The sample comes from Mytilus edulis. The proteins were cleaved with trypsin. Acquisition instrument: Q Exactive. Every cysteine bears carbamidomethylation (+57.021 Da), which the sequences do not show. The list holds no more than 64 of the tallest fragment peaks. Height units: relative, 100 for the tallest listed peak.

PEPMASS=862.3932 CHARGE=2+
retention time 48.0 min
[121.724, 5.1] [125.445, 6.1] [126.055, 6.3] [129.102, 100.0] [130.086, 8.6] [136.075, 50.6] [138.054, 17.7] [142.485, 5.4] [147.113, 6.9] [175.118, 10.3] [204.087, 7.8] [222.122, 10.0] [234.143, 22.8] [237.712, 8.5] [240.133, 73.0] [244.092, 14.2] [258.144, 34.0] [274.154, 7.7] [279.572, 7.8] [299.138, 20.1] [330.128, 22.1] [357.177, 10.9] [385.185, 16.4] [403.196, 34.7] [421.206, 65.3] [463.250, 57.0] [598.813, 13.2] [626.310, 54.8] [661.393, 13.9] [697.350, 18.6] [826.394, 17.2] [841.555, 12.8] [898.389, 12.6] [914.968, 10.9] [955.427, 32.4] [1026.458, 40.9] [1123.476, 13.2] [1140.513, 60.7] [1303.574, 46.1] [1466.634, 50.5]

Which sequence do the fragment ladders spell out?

With m/z 862.3932 and charge 2+, the precursor has a neutral mass of 1722.772 Da.

y series, C-terminal end first, starting from the mass of water plus a proton (19.018):
y1 147.113: +128.095 = K
y2 234.143: +87.030 = S
y4 463.250: +229.107 = possibly Q + T (order not shown)
y5 626.310: +163.060 = Y
y6 697.350: +71.040 = A
y7 826.394: +129.044 = E
y8 955.427: +129.033 = E
y9 1026.458: +71.031 = A
y10 1140.513: +114.055 = N
y11 1303.574: +163.061 = Y
y12 1466.634: +163.060 = Y
Gap between the last y ion and the whole peptide (MH+): 257.15 = possibly E + K, or R + T (order not shown)

b series, read from the N-terminus, starting from a proton (1.007):
b2 258.144: +257.137 = possibly E + K, or R + T (order not shown)
b3 421.206: +163.062 = Y
b? 898.389: +477.183 = residues left unassigned

Reading, N- to C-terminus: <257.137>YYNAEEAY<229.107>SK (unresolved stretches are given as masses).

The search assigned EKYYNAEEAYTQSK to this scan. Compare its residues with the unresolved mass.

The gap of 257.137 is EK, calculated 257.138.
The gap of 229.107 is TQ, calculated 229.106.
Its calculated mass is 1722.774 Da, and the precursor gives 1722.772.

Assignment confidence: 0.99
Ions assigned: 129.102 [y1-H2O]; 130.086 [y1-NH3]; 136.075 [Imm-Y]; 147.113 [y1]; 234.143 [y2]; 240.133 [b2-H2O]; 258.144 [b2]; 330.128 [internal-AEE]; 403.196 [b3-H2O]; 421.206 [b3]; 463.250 [y4]; 626.310 [y5]; 697.350 [y6]; 826.394 [y7]; 898.389 [b7]; 955.427 [y8]; 1026.458 [y9]; 1123.476 [y10-NH3]; 1140.513 [y10]; 1303.574 [y11]; 1466.634 [y12]